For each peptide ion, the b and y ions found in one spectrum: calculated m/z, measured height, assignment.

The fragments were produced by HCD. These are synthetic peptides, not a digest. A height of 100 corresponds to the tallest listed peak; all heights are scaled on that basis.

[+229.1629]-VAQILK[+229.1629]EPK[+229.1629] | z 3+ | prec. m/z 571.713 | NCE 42
<peaks>
329.239 <33> (b(1))
376.276 <67> (y(1))
400.276 <27> (b(2))
473.328 <100> (y(2))
480.318 <7> (y(4)^2)
528.334 <43> (b(3))
536.860 <9> (y(5)^2)
556.384 <16> (b(6)^2)
593.402 <5> (y(6)^2)
602.371 <20> (y(3))
620.905 <23> (b(7)^2)
641.418 <23> (b(4))
692.950 <25> (y(8)^2)
754.502 <15> (b(5))
959.629 <7> (y(4))
</peaks>

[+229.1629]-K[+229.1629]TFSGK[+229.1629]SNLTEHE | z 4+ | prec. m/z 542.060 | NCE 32
<peaks>
148.060 <9> (y(1))
285.119 <27> (y(2))
294.218 <3> (b(1)^2)
344.742 <2> (b(2)^2)
414.162 <3> (y(3))
418.276 <2> (b(3)^2)
446.290 <3> (b(6)^3)
475.301 <5> (b(7)^3)
490.302 <1> (b(5)^2)
513.315 <20> (b(8)^3)
551.010 <20> (b(9)^3)
584.692 <40> (b(10)^3)
627.706 <100> (b(11)^3)
673.393 <3> (b(12)^3)
941.056 <2> (b(11)^2)
</peaks>

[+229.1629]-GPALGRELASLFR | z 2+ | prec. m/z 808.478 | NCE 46
<peaks>
175.119 <100> (y(1))
287.192 <45> (b(1))
322.187 <13> (y(2))
384.244 <10> (b(2))
391.248 <9> (b(6)^2)
435.271 <7> (y(3))
455.282 <51> (b(3))
455.769 <5> (b(7)^2)
496.288 <3> (y(8)^2)
512.311 <4> (b(8)^2)
522.303 <8> (y(4))
547.830 <6> (b(9)^2)
568.366 <41> (b(4))
581.341 <2> (y(10)^2)
591.346 <12> (b(10)^2)
593.341 <10> (y(5))
625.387 <20> (b(5))
647.888 <4> (b(11)^2)
665.385 <3> (y(12)^2)
706.425 <18> (y(6))
721.422 <6> (b(12)^2)
781.488 <6> (b(6))
835.467 <12> (y(7))
910.531 <5> (b(7))
991.568 <2> (y(8))
1023.615 <2> (b(8))
1048.590 <2> (y(9))
1094.652 <3> (b(9))
1181.684 <5> (b(10))
1294.768 <2> (b(11))
</peaks>

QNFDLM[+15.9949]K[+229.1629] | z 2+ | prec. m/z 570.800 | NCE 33
<peaks>
243.109 <36> (b(2))
376.276 <100> (y(1))
390.177 <11> (b(3))
449.749 <12> (y(5)^2)
505.204 <5> (b(4))
523.311 <84> (y(2))
618.288 <2> (b(5))
636.395 <41> (y(3))
751.422 <44> (y(4))
898.491 <22> (y(5))
1012.534 <3> (y(6))
</peaks>

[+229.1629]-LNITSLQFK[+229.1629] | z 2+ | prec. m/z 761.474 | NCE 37
<peaks>
343.254 <75> (b(1))
376.276 <78> (y(1))
457.297 <100> (b(2))
523.344 <76> (y(2))
570.381 <58> (b(3))
651.403 <60> (y(3))
671.429 <46> (b(4))
758.461 <54> (b(5))
764.487 <31> (y(4))
851.519 <56> (y(5))
871.545 <39> (b(6))
952.567 <70> (y(6))
999.604 <58> (b(7))
1065.651 <24> (y(7))
1146.672 <22> (b(8))
1179.693 <58> (y(8))
</peaks>

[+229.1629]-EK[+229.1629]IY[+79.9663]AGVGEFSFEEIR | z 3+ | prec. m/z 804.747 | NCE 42
<peaks>
175.119 <100> (y(1))
288.203 <99> (y(2))
358.739 <42> (b(2)^2)
359.213 <31> (b(1))
415.281 <36> (b(3)^2)
417.246 <28> (y(3))
536.796 <32> (b(4)^2)
546.288 <15> (y(4))
572.314 <15> (b(5)^2)
600.825 <36> (b(6)^2)
650.359 <23> (b(7)^2)
678.870 <20> (b(8)^2)
693.357 <13> (y(5))
716.471 <11> (b(2))
743.391 <35> (b(9)^2)
780.389 <19> (y(6))
816.926 <6> (b(10)^2)
829.555 <6> (b(3))
927.457 <23> (y(7))
1056.500 <6> (y(8))
1072.584 <4> (b(4))
1113.521 <31> (y(9))
1212.589 <5> (y(10))
1269.611 <14> (y(11))
1340.648 <10> (y(12))
</peaks>

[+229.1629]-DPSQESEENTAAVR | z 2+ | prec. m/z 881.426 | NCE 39
<peaks>
175.119 <26> (y(1))
274.187 <3> (y(2))
345.197 <100> (b(1))
416.262 <6> (y(4))
442.250 <3> (b(2))
517.309 <5> (y(5))
529.282 <6> (b(3))
631.352 <13> (y(6))
657.341 <8> (b(4))
709.331 <2> (y(13)^2)
760.395 <11> (y(7))
786.383 <15> (b(5))
873.415 <7> (b(6))
889.437 <3> (y(8))
976.469 <17> (y(9))
1002.458 <9> (b(7))
1105.512 <7> (y(10))
1131.500 <8> (b(8))
1233.571 <5> (y(11))
1245.543 <3> (b(9))
1320.603 <6> (y(12))
1346.591 <2> (b(10))
1417.628 <72> (b(11))
1488.665 <3> (b(12))
</peaks>

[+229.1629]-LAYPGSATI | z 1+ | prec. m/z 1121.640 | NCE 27
<peaks>
343.254 <11> (b(1))
414.291 <29> (b(2))
545.293 <37> (y(6))
577.355 <100> (b(3))
674.407 <2> (b(4))
708.356 <11> (y(7))
731.429 <5> (b(5))
779.393 <1> (y(8))
818.461 <11> (b(6))
889.498 <15> (b(7))
990.546 <12> (b(8))
</peaks>

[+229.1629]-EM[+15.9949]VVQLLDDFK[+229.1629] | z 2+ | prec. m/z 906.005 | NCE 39
<peaks>
359.213 <37> (b(1))
376.276 <41> (y(1))
506.248 <17> (b(2))
523.344 <100> (y(2))
605.317 <13> (b(3))
638.371 <44> (y(3))
704.385 <10> (b(4))
753.398 <22> (y(4))
832.444 <12> (b(5))
866.482 <23> (y(5))
945.528 <5> (b(6))
979.566 <19> (y(6))
1107.625 <11> (y(7))
1173.639 <3> (b(8))
1206.693 <16> (y(8))
1288.666 <3> (b(9))
1305.762 <5> (y(9))
</peaks>

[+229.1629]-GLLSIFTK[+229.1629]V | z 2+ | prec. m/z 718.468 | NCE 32
<peaks>
287.192 <12> (b(1))
400.276 <47> (b(2))
475.344 <18> (y(2))
513.360 <52> (b(3))
576.392 <27> (y(3))
600.392 <41> (b(4))
659.929 <100> (b(8)^2)
713.476 <39> (b(5))
723.460 <60> (y(4))
836.544 <23> (y(5))
860.544 <26> (b(6))
923.576 <52> (y(6))
961.592 <13> (b(7))
1036.660 <35> (y(7))
</peaks>

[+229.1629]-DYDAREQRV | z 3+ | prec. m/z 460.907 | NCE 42
<peaks>
118.086 <3> (y(1))
274.187 <5> (y(2))
344.198 <4> (y(5)^2)
345.197 <70> (b(1))
379.717 <55> (y(6)^2)
402.246 <19> (y(3))
425.716 <5> (b(5)^2)
490.238 <3> (b(6)^2)
508.260 <30> (b(2))
518.762 <6> (y(8)^2)
531.289 <22> (y(4))
554.267 <6> (b(7)^2)
623.287 <100> (b(3))
694.325 <5> (b(4))
</peaks>

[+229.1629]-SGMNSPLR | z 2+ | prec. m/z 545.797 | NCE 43
<peaks>
175.119 <100> (y(1))
288.203 <3> (y(2))
317.202 <11> (b(1))
374.224 <18> (b(2))
385.256 <15> (y(3))
472.288 <9> (y(4))
505.264 <31> (b(3))
586.331 <5> (y(5))
619.307 <53> (b(4))
706.339 <53> (b(5))
717.371 <3> (y(6))
774.393 <11> (y(7))
803.392 <3> (b(6))
</peaks>

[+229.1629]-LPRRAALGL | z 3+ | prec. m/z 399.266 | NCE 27
<peaks>
132.102 <76> (y(1))
189.123 <100> (y(2))
298.708 <13> (b(3)^2)
302.207 <7> (y(3))
343.254 <11> (b(1))
376.758 <20> (b(4)^2)
412.277 <9> (b(5)^2)
427.272 <11> (y(8)^2)
447.795 <11> (b(6)^2)
504.337 <9> (b(7)^2)
532.848 <24> (b(8)^2)
600.383 <4> (y(6))
</peaks>

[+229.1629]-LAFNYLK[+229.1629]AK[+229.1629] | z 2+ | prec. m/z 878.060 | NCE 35
<peaks>
343.254 <100> (b(1))
376.276 <71> (y(1))
414.291 <82> (b(2))
447.313 <55> (y(2))
459.331 <5> (y(4)^2)
540.863 <8> (y(5)^2)
561.360 <41> (b(3))
597.884 <13> (y(6)^2)
654.908 <26> (b(7)^2)
671.418 <13> (y(7)^2)
675.403 <60> (b(4))
690.426 <14> (b(8)^2)
706.937 <13> (y(8)^2)
804.571 <54> (y(3))
838.466 <38> (b(5))
917.655 <30> (y(4))
951.550 <25> (b(6))
1080.718 <21> (y(5))
1194.761 <19> (y(6))
1308.808 <19> (b(7))
1341.829 <23> (y(7))
1379.845 <6> (b(8))
1412.867 <24> (y(8))
</peaks>